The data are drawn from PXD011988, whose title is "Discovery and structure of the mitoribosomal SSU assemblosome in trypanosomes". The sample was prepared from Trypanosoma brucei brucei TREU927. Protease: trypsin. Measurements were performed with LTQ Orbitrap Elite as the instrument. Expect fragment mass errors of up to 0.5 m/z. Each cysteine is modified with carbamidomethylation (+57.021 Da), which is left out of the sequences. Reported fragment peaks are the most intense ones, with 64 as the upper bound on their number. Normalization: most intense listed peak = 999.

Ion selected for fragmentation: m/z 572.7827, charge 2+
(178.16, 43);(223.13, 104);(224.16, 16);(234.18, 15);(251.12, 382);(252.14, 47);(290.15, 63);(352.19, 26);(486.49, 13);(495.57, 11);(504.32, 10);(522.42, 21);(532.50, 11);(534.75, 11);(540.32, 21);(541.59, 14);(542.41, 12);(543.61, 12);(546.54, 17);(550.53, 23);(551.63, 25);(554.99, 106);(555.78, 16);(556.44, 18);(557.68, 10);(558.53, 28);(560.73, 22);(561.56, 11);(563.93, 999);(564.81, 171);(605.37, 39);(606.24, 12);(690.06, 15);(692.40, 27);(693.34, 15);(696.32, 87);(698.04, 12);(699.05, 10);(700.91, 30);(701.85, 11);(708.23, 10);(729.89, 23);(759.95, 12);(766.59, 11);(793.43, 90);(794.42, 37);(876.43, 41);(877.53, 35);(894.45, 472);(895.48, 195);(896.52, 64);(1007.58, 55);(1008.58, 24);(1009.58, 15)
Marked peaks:
* 605.37 = y5
* 692.40 = y6 +S
* 793.43 = y7 +T
* 894.45 = y8 +T
* 1007.58 = y9 +L
* 251.12 = b2 +HL
* 352.19 = b3 +T
* 540.32 = b5 +TS
* 876.43 = y8-H2O
* 522.42 = b5-H2O
* 223.13 = a2
* 563.93 = p-H2O++
* 606.24 = y5 iso1
* 693.34 = y6 iso1
* 794.42 = y7 iso1
* 895.48 = y8 iso1
* 1008.58 = y9 iso1
Best match: HLTTSPMAMR
Probability correct: 99%
Monoisotopic mass: 1143.5529 Da; Neutral mass: 1143.551 Da